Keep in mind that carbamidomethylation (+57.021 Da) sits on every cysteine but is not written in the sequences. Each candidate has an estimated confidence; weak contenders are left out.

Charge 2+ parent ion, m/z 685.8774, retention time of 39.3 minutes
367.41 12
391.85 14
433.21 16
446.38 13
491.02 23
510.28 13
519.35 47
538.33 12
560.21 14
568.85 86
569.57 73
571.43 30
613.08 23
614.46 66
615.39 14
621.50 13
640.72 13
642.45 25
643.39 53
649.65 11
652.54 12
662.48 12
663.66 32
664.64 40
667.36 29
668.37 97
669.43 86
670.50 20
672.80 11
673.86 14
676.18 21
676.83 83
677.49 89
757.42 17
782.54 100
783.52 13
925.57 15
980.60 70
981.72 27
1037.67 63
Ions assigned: 446.38 y4 | 614.46 y6 | 782.54 y8 | 391.85 y8(2+) | 980.60 y10 | 491.02 y10(2+) | 1037.67 y11 | 519.35 y11(2+) | 568.85 y12(2+) | 642.45 y13(2+) | 757.42 b8 | 925.57 b10 | 571.43 b6-H2O | 668.37 b7-H2O | 676.83 prec-H2O(2+) | 615.39 y6 M+1 | 783.52 y8 M+1 | 981.72 y10 M+1
Best hit: SFVGPTPAPAPAPR(+6.02)
Posterior probability: 0.99
PTMs: a heavy SILAC label on R14 | Protein match: Phosphatase and actin regulator 4 (Phactr4, Q501J7) | Protein positions: 217-230 | Measured neutral mass: 1369.740 Da | Residues whose order the peaks leave open: P5-T6, P7-A8, P9-A10, P11-R14

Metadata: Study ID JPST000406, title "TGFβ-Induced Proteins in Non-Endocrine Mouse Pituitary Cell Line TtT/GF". Sample: Mus musculus. The sample: strain: TtT/GF; material: cultured cells; silac mix: vehicle (light) and TGFβ (heavy); fraction: fraction 18. Proteolysis: trypsin. MS instrument: LTQ Orbitrap. The fragment scans are low resolution (about ±0.5 m/z).